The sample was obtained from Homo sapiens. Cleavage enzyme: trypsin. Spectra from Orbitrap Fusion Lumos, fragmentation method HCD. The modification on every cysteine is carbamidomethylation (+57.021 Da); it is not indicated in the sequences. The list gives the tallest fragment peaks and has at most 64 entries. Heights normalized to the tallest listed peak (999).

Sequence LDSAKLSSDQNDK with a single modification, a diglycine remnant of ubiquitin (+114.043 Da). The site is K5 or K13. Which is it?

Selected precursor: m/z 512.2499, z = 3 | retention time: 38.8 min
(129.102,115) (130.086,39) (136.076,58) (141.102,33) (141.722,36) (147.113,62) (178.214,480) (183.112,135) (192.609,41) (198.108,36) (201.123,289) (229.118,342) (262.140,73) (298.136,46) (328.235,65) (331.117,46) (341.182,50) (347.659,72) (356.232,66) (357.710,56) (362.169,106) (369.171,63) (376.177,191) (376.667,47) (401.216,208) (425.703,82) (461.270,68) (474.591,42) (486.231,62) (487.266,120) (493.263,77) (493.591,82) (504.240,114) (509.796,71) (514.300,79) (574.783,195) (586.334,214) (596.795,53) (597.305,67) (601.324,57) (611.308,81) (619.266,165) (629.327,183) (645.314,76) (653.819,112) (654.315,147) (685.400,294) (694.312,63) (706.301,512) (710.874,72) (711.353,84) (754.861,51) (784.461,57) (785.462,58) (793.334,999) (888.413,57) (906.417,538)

LDSAK[GG]LSSDQNDK, modified at K5. Compatible with y6 at 706.301, y7 at 793.334 and y8 at 906.417: K5. Not compatible: K13.

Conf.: high, 99%
Ion assignments: 129.102 -> y1-H2O; 130.086 -> y1-NH3; 147.113 -> y1; 201.123 -> a2; 229.118 -> b2; 262.140 -> y2; 298.136 -> b3-H2O; 328.235 -> int K[GG]L-CO; 356.232 -> int K[GG]L; 369.171 -> b4-H2O; 376.177 -> y3; 401.216 -> int SAK[GG]; 486.231 -> y4-H2O; 504.240 -> y4; 514.300 -> int SAK[GG]L; 574.783 -> y9^2; 611.308 -> b5-H2O; 619.266 -> y5; 629.327 -> b5; 653.819 -> y11^2; 654.315 -> y11^2+i; 706.301 -> y6; 793.334 -> y7; 888.413 -> y8-H2O; 906.417 -> y8